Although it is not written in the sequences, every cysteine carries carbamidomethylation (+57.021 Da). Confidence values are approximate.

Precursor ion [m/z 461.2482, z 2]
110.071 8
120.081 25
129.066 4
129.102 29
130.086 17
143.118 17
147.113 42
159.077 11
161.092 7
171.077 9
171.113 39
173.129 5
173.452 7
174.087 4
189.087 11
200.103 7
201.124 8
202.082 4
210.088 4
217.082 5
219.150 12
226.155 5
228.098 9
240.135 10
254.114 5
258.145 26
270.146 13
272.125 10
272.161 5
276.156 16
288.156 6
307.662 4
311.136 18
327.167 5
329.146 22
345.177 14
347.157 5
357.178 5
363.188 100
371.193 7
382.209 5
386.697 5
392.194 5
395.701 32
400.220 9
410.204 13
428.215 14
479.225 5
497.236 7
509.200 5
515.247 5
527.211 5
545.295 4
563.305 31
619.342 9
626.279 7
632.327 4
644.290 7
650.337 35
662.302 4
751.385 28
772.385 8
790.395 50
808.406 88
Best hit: IGTSTVSEK
Match probability: 0.99
Calculated monoisotopic mass: 920.4815 Da | Matched intensity: 70% | Order taken from the database: T5-V6
Annotation: {"y1-H2O": 129.102, "y1-NH3": 130.086, "a2": 143.118, "y1": 147.113, "internal GT": 159.077, "internal TS-CO": 161.092, "internal TS-H2O": 171.077, "b2": 171.113, "internal TV-CO": 173.129, "internal TS": 189.087, "internal TV": 201.124, "internal SE": 217.082, "y2-H2O": 258.145, "internal STV-H2O": 270.146, "b3": 272.161, "y2": 276.156, "internal STV": 288.156, "y3-H2O": 345.177, "internal GTST": 347.157, "y3": 363.188, "y8-H2O++": 395.701, "y5-H2O": 545.295, "y5": 563.305, "y6-H2O": 632.327, "y6": 650.337, "y7": 751.385, "y8-H2O": 790.395, "y8": 808.406}

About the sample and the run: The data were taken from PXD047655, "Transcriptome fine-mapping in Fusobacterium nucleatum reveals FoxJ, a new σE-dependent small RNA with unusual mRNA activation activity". Origin (species): Fusobacterium nucleatum subsp. nucleatum ATCC 23726. Sample details: strain: ATCC 23726; material: cells; genome: NZ_CP028109.1. Protease for the digest: trypsin. Data were collected with HCD fragmentation on Orbitrap Fusion.